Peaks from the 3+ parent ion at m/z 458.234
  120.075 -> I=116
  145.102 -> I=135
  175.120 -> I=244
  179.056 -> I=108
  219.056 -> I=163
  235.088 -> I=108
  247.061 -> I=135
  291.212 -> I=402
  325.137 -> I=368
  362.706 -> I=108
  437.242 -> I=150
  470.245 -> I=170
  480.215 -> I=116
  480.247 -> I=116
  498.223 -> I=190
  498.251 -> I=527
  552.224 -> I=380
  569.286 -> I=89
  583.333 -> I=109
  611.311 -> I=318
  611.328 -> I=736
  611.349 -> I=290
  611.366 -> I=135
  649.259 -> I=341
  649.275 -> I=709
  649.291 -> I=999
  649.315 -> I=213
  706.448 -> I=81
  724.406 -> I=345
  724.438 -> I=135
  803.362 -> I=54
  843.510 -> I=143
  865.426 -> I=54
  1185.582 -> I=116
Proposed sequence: (+144.10)-HSELIPC(+45.99)LDR - likely, 65%; (+144.10)-HSEIIPC(+45.99)LDR - long shot, 30%
Assigned peaks under the best match: y1 175.120; y4 552.224; y5 649.275; y5++ 325.137; b4 611.328; b5 724.406; b5++ 362.706; a3 470.245; a4 583.333

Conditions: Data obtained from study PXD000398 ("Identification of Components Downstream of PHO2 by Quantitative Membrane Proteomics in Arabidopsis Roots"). The sample derives from Arabidopsis thaliana. Sample conditions: material: root; fraction: SCX fraction 48. enzyme=trypsin. The instrument was TripleTOF 5600.